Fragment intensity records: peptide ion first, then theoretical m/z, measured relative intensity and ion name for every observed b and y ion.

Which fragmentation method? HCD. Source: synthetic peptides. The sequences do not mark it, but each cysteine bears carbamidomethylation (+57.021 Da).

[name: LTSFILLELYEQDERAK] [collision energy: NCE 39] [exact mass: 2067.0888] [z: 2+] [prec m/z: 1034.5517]
mz, relative abundance (%), ion
147.113, 5, y1
215.139, 38, b2
218.150, 6, y2
302.171, 11, b3
374.251, 36, y3
449.239, 33, b4
503.294, 100, y4
562.324, 21, b5
618.321, 11, y5
675.408, 5, b6
746.379, 25, y6
875.422, 19, y7
1038.485, 49, y8
1151.569, 53, y9
1280.612, 50, y10
1393.696, 59, y11
1506.780, 51, y12
1619.864, 13, y13

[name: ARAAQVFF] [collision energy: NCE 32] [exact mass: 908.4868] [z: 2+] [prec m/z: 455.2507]
mz, relative abundance (%), ion
166.086, 41, y1
228.146, 2, b2
249.643, 11, b5++
299.183, 3, b3
313.155, 20, y2
370.220, 8, b4
498.278, 82, b5
597.347, 100, b6
744.415, 28, b7

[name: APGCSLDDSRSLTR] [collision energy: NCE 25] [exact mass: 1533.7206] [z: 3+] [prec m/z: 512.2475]
mz, relative abundance (%), ion
169.097, 10, b2
360.212, 92, y6++
386.149, 4, b4
417.725, 8, y7++
475.239, 4, y8++
531.781, 4, y9++
575.297, 24, y10++
655.312, 14, y11++
683.823, 100, y12++
701.292, 2, b7
732.349, 16, y13++
816.319, 22, b8

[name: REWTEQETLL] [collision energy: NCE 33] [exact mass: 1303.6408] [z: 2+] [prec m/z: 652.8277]
mz, relative abundance (%), ion
132.102, 13, y1
245.186, 32, y2
286.151, 11, b2
346.234, 2, y3
351.664, 6, b5++
415.693, 5, b6++
472.230, 25, b3
480.215, 8, b7++
530.738, 13, b8++
573.278, 36, b4
702.321, 100, b5
830.379, 67, b6
959.422, 79, b7
1060.469, 78, b8
1173.553, 14, b9